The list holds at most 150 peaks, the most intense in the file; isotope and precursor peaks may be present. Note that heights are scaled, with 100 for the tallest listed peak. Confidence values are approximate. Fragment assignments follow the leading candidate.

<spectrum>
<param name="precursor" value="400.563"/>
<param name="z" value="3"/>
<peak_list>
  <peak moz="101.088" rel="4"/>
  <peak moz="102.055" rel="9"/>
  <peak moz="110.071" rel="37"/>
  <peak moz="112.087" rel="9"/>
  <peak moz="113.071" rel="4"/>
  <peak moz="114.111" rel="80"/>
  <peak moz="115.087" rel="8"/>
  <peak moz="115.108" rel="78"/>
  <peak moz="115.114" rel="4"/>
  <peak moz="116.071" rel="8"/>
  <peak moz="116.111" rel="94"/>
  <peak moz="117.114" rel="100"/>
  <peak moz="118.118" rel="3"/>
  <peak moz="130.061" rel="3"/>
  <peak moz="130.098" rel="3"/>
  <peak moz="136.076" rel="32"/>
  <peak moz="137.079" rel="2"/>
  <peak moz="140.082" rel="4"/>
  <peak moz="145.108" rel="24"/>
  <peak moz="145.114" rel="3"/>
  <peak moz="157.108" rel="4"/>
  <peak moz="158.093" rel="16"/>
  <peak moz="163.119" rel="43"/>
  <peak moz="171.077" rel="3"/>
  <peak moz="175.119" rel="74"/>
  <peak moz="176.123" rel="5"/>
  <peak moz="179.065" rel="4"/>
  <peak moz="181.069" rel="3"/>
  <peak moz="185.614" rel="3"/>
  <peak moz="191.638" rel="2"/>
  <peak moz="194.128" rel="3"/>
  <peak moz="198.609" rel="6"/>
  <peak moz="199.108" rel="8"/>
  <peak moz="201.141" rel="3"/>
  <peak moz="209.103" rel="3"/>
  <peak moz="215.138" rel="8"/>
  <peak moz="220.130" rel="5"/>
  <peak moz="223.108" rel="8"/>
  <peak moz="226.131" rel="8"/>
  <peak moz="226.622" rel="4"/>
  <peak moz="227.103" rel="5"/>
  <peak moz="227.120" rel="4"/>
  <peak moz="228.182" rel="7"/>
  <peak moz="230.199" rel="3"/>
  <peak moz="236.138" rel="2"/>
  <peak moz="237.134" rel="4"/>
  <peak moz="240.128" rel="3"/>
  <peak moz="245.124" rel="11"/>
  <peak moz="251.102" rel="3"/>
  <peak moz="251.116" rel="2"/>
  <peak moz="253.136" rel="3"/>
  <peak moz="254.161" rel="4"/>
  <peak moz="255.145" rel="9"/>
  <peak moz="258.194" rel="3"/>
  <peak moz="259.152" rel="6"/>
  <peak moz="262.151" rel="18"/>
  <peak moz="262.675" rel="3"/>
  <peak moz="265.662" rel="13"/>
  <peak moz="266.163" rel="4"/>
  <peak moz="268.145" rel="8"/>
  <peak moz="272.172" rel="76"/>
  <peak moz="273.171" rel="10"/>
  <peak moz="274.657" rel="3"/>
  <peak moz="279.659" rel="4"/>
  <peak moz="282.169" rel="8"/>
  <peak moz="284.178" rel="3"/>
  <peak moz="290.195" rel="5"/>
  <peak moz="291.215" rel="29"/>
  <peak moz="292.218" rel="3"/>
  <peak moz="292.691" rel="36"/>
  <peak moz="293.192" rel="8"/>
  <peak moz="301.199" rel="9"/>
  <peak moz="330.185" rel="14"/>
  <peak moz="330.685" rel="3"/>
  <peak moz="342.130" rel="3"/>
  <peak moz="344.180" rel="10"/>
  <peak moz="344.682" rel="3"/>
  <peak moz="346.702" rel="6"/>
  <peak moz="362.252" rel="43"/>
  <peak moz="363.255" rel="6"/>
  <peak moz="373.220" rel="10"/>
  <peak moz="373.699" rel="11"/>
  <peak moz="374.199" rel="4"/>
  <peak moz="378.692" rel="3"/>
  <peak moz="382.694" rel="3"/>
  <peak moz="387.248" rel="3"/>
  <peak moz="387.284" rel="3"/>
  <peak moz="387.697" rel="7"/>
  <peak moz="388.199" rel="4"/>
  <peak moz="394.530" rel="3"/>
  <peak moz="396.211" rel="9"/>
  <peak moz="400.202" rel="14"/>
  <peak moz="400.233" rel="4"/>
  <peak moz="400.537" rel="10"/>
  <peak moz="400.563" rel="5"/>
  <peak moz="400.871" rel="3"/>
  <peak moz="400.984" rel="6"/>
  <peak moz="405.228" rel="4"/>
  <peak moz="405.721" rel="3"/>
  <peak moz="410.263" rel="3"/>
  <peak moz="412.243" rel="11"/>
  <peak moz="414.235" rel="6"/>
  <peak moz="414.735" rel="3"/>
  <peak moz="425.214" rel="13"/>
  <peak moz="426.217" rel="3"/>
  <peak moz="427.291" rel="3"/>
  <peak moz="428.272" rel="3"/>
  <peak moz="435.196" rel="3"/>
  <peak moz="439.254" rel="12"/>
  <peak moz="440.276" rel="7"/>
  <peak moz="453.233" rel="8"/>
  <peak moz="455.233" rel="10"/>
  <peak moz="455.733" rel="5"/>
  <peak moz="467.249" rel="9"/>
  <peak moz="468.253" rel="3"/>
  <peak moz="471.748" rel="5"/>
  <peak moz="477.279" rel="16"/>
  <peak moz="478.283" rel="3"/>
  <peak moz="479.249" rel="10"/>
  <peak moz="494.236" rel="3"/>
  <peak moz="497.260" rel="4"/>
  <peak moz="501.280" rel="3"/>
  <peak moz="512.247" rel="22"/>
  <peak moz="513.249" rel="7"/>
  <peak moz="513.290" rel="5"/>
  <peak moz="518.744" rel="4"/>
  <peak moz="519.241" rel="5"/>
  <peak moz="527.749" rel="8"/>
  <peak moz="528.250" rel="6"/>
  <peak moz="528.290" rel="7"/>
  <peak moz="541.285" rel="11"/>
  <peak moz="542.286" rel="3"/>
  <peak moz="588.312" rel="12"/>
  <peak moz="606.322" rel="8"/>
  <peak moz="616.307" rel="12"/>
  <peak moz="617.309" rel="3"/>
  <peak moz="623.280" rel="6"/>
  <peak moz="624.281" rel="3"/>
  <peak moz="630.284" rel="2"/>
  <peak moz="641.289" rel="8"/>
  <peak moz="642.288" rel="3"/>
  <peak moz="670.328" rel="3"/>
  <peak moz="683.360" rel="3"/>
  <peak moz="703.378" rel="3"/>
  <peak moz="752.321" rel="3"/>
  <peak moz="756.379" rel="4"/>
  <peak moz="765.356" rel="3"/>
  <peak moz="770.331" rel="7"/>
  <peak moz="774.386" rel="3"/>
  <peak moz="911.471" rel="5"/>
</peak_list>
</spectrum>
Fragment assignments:
ion	m/z
y1 +R	175.12
y3++ +HK(+144.10)	292.69
y5++ +QD	414.24
y6++ +D	471.75
b1 +(+144.10)-L	258.19
b2 +D	373.22
b3 +Q	501.28
b4 +D	616.31
b6++ +HK(+144.10)	513.29
y1-H2O	157.11
y1-NH3	158.09
y3-NH3++	284.18
y5-H2O++	405.23
y5-NH3++	405.72
a1	230.20
a4	588.31
precursor+++	400.56
immonium H	110.07
immonium R-NH3	112.09
intact tag	145.11
tag reporter	114.11
tag reporter	115.11
tag reporter	115.11
tag reporter	116.11
tag reporter	117.11
tag reporter 13C	118.12
y1 13C	176.12
y3++ 13C	293.19
y5++ 13C	414.74
b4 13C	617.31
Peptide: (+144.10)-LDQDHK(+144.10)R
ID confidence: confident, 98%
Explained intensity: 42%
Backbone bonds with an ion: 5 of 6
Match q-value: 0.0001
Precursor neutral mass: 1198.667 Da

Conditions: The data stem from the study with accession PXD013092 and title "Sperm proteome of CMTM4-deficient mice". Organism of origin: Mus musculus. Conditions of this sample: material: sperm; itraq mix: Cmtm4 knockout and wild type. Protein cleavage by trypsin. Instrument for these spectra: Q Exactive.